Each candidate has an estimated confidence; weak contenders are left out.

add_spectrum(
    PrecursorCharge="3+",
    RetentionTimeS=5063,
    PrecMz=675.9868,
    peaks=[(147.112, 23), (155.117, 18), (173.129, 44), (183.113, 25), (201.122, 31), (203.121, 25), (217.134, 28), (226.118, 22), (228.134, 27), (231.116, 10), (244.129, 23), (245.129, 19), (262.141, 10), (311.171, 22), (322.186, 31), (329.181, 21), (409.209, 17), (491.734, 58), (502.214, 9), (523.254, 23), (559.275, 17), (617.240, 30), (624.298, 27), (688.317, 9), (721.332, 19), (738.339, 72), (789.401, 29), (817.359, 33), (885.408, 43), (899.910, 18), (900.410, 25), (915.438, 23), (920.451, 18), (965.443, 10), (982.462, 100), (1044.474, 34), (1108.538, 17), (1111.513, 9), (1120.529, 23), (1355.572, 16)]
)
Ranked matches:
1. GAVTVDKDEEPFNTNFDK 0.99
PTMs: none; Backbone bonds with an ion: 12 of 17; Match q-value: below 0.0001; Organism: Bdellovibrio bacteriovorus; Neutral mass: 2024.939 Da
Fragment annotation:
147.112 → y1
262.141 → y2
409.209 → y3
523.254 → y4
624.298 → y5
738.339 → y6
885.408 → y7
982.462 → y8
491.734 → y8(2+)
1111.513 → y9
1355.572 → y11
899.910 → y15(2+)
228.134 → b3
329.181 → b4
915.438 → b9
1044.474 → b10
244.129 → y2-H2O
965.443 → y8-NH3
311.171 → b4-H2O
173.129 → internal VT-CO
183.113 → internal VT-H2O
201.122 → internal VT
217.134 → internal PF-CO
245.129 → internal PF
502.214 → internal KDEE
721.332 → internal PFNTNF
900.410 → y15(2+) 13C

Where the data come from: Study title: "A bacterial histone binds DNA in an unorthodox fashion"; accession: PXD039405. Conditions of this sample: organism: Bdellovibrio bacteriovorus; material: cells; extract: whole cell extract; method: Q Exactive, HCD, 120 min gradient. The proteins were cleaved with trypsin. Fragmentation by HCD.